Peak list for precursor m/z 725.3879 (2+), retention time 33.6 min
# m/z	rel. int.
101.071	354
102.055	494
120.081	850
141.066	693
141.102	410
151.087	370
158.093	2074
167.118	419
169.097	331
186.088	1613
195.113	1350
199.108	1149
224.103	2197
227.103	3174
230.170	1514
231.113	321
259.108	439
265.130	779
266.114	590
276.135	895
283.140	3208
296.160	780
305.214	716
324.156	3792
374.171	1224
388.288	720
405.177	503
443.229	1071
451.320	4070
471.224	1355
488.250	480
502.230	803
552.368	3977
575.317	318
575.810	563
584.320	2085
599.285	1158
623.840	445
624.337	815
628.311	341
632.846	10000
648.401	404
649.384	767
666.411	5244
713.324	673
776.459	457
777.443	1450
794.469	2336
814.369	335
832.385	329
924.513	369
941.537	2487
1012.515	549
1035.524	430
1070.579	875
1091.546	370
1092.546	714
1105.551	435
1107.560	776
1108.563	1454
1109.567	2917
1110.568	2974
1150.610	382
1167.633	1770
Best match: NAPPEFQNTK[+304.2071] [confident, 99%]
Modified residues: a TMTpro tag on K10 | Calculated monoisotopic mass: 1448.7584 Da | Matched intensity: 77% | Source protein: Oxygen-evolving enhancer protein 1-1, chloroplastic (PSBO1, P23321) | Protein positions: 153-162 | Organism: Arabidopsis thaliana | Stretches of unproven order: N1-A2
Fragment matches: Q immonium (101.071) | E immonium (102.055) | F immonium (120.081) | internal AP-CO (141.102) | a2 (158.093) | internal PP-CO (167.118) | internal AP (169.097) | b2 (186.088) | internal PP (195.113) | internal PE-CO (199.108) | internal PE (227.103) | b3-H2O (265.130) | b3-NH3 (266.114) | internal FQ (276.135) | b3 (283.140) | intact tag (305.214) | internal PPE (324.156) | internal PEF (374.171) | internal EFQ (405.177) | y1 (451.320) | internal PPEF (471.224) | internal PEFQ (502.230) | y2 (552.368) | y7-H2O++ (575.317) | y7-NH3++ (575.810) | y7++ (584.320) | internal PPEFQ (599.285) | y8-H2O++ (623.840) | y8-NH3++ (624.337) | y8++ (632.846) | y3-H2O (648.401) | y3-NH3 (649.384) | y3 (666.411) | internal PPEFQN (713.324) | y4-H2O (776.459) | y4-NH3 (777.443) | y4 (794.469) | y5-NH3 (924.513) | y5 (941.537) | y6 (1070.579) | y7-NH3 (1150.610) | y7 (1167.633)

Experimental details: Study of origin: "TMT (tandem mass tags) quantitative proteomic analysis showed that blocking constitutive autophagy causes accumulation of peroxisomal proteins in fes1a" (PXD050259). Sample source (organism): Arabidopsis thaliana. Sample conditions: material: seedlings; medium: MS solid medium. The digestion used trypsin. Tandem mass spectra were obtained on Q Exactive HF by means of HCD fragmentation.